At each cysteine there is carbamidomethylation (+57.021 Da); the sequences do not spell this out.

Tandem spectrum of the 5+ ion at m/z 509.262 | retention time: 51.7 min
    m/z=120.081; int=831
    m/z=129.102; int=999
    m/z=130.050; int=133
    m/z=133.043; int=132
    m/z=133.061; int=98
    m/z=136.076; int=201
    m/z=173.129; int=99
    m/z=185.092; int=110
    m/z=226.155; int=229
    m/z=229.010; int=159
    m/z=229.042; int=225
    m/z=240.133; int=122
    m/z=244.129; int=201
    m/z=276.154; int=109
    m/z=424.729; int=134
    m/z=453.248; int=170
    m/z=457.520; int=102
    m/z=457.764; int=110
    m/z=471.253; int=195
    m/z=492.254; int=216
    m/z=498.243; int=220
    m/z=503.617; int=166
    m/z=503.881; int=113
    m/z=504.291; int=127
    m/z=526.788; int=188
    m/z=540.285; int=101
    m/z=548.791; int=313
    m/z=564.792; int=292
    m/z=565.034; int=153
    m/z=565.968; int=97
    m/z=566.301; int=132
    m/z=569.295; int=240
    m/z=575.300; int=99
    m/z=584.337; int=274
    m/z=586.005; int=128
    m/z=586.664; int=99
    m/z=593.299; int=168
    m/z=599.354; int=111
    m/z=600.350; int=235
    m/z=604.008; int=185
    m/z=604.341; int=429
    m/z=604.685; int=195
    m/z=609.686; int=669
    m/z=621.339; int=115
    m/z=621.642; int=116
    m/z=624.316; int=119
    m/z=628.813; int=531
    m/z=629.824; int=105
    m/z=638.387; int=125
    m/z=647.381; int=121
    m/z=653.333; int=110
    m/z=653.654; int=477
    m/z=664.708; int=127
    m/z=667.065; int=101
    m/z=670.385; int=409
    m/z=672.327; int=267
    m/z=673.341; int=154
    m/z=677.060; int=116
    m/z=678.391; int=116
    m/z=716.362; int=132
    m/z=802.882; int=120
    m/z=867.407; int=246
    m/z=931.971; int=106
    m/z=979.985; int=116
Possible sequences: {"KSAPSIPKENFSCLTRLDHN(deam)RA": "leaning, 80%", "other": "doubtful, 20%"}
Neutral mass: 2541.274 Da
Assignments: 498.243 is y4; 492.254 is y8 2+; 548.791 is y9 2+; 628.813 is y10 2+; 672.327 is y11 2+; 802.882 is y13 2+; 867.407 is y14 2+; 979.985 is y16 2+; 653.654 is y16 3+; 471.253 is b5; 584.337 is b6; 526.788 is b10 2+; 540.285 is y9-NH3 2+; 453.248 is b5-H2O; 120.081 is immonium F; 133.043 is immonium C(cam)

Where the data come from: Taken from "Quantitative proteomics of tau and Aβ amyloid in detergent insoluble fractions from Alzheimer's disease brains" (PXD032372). Sample from Homo sapiens. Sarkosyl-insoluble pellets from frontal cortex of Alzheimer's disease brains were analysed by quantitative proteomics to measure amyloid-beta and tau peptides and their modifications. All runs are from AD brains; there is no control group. Recorded for this sample: material: frontal cortex; clinical group: Alzheimer's disease. Enzyme: Lys-N. Instrument used: Orbitrap Eclipse. Fragmentation used: HCD.